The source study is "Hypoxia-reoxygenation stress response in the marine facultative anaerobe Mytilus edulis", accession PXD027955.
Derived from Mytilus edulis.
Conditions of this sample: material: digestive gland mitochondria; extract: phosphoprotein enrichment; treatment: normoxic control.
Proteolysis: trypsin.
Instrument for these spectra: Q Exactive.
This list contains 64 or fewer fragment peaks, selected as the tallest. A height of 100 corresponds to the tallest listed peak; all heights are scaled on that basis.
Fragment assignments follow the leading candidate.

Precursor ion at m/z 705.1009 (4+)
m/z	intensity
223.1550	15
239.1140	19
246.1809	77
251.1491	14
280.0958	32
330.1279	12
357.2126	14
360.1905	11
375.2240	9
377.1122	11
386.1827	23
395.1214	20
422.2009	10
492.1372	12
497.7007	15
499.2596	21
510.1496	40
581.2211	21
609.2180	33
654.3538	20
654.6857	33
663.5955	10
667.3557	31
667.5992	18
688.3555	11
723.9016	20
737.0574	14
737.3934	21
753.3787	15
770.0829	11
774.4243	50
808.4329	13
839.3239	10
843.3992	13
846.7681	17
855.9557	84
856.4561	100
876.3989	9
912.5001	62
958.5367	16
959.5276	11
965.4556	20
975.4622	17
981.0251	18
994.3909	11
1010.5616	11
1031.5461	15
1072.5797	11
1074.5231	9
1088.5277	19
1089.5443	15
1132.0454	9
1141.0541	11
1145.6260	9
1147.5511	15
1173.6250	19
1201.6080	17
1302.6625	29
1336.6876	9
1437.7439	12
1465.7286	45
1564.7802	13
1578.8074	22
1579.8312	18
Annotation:
* 856.4561 = y14^2+i
* 855.9557 = y14^2
* 246.1809 = y2
* 912.5001 = y15^2
* 774.4243 = y13^2
* 510.1496 = b4
* 654.6857 = y16^3+i
* 609.2180 = b5
* 280.0958 = b2
* 667.3557 = y11^2
* 386.1827 = internal FTH
* 737.3934 = y18^3+i
* 581.2211 = a5
* 395.1214 = b3
* 654.3538 = y16^3
* 965.4556 = y8
* 723.9016 = y12^2
* 239.1140 = internal TH
* 981.0251 = y16^2
* 846.7681 = y21^3
* 1031.5461 = y17^2
* 753.3787 = y6
* 223.1550 = internal HL-CO
* 497.7007 = b8^2
* 737.0574 = y18^3
* 357.2126 = y3-H2O
* 251.1491 = internal HL
* 808.4329 = y20^3
* 330.1279 = internal DDV
* 492.1372 = b4-H2O
* 770.0829 = y19^3
* 994.3909 = b8
* 377.1122 = b3-H2O
* 839.3239 = b7-H2O
* 375.2240 = y3
* 1132.0454 = b19-NH3^2
* 1145.6260 = y19-H2O^2
Best hit: C[Trioxidation]KDDVFTHLYTLIVRPDNTYEVK
Reliability: fairly high
Modified residues: trioxidation on C1 | Formula: C125H193N31O41S | Neutral mass: 2816.374 Da | Order taken from the database: C1-K2, I13-R15, P16-D17, N18-Y20, V22-K23